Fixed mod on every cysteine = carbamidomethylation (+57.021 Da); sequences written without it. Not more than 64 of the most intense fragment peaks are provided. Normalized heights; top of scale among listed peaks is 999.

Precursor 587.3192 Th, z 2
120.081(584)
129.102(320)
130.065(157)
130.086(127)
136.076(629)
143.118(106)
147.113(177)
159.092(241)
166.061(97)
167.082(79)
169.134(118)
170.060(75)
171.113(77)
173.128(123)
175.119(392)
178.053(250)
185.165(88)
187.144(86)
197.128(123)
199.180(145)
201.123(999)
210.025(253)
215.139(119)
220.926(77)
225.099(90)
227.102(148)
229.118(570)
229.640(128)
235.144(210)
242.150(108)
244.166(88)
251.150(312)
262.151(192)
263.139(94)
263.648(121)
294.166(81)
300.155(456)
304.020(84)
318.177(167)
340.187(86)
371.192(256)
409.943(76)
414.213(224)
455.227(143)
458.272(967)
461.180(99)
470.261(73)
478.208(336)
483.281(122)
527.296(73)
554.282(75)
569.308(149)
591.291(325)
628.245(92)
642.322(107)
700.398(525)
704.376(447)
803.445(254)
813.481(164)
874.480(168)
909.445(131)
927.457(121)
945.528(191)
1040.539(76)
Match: DIAAVLICNGK [high, 99%]
Modifications: only the fixed ones | Molecular formula: C50H88N14O16S | Precursor error: +1.3 ppm | Bonds covered: 8 of 10 | Protein: NACHT, LRR and PYD domains-containing protein 9 (NLRP9, Q7RTR0) | Protein positions: 847-857 | Taxon: Homo sapiens | Neutral mass: 1172.624 Da | Residues whose order the peaks leave open: D1-I2, N9-G10
What each peak is: 201.123 [a2], 229.118 [b2], 300.155 [b3], 704.376 [y6], 478.208 [y4], 591.291 [y5], 129.102 [y1-H2O], 371.192 [b4], 803.445 [y7], 147.113 [y1], 874.480 [y8], 318.177 [y3], 130.086 [y1-NH3], 242.150 [int. AAV], 461.180 [y4-NH3], 470.261 [b5]

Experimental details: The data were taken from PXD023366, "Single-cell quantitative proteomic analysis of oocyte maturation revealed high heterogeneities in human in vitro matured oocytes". The sample was obtained from Homo sapiens. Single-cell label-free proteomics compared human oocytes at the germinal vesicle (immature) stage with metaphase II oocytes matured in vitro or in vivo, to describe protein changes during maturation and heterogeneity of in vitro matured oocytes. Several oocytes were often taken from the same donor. Experimental condition: material: oocyte (single cell); time: metaphase II; treatment: in vivo maturation. Digestion protease: trypsin. The instrument was Q Exactive HF, and the fragmentation method was HCD.